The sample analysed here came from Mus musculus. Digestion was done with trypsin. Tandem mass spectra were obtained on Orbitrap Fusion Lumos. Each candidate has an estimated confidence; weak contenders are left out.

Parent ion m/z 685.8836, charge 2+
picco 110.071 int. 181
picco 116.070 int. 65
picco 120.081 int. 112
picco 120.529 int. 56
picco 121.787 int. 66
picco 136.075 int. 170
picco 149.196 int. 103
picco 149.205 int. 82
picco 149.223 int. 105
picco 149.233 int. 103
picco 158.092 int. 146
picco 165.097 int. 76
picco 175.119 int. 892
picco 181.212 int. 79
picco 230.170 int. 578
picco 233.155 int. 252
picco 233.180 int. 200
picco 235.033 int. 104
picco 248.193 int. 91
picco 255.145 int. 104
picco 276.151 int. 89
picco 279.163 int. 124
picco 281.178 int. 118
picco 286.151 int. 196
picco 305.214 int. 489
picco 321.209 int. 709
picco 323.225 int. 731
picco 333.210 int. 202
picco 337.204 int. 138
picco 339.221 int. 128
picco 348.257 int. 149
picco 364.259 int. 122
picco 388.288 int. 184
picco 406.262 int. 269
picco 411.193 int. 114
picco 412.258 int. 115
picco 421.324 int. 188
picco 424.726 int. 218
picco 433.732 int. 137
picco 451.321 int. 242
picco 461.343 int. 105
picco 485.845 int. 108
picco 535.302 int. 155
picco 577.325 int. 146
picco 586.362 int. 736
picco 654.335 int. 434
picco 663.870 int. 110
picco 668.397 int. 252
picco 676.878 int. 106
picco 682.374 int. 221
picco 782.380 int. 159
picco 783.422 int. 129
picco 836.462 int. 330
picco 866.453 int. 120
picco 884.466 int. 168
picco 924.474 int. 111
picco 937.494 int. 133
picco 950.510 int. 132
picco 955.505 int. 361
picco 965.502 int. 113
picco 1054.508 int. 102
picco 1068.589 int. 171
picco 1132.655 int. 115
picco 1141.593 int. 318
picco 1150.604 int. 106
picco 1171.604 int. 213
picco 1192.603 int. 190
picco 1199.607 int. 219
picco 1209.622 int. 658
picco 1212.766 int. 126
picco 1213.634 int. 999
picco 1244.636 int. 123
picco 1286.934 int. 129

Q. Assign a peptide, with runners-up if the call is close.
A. (+304.21)-TEFTTALQR
Posterior probability: 0.99

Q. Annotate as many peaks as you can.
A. y(1) 175.119; tag ion 305.214; b(6) 955.505; y(7) 836.462; b(1) 406.262; b(3) 682.374; y(2)-NH3 286.151; b(7) 1068.589; b(5) 884.466; b(2) 535.302; y(1)-NH3 158.092; b(6)-H2O 937.494; b(4) 783.422; b(5)-H2O 866.453; y(8) 965.502; imm(F) 120.081; prec-H2O(2+) 676.878

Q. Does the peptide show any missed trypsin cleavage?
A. Missed cleavages: none.

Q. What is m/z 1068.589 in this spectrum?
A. The m/z 1068.589 peak is b(7), meaning the first 7 residues (TEFTTAL), charge 1+.

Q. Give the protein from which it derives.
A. Hepatocyte growth factor receptor (Met, P16056), residues 417 to 425.

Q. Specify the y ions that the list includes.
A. y1, y7 and y8.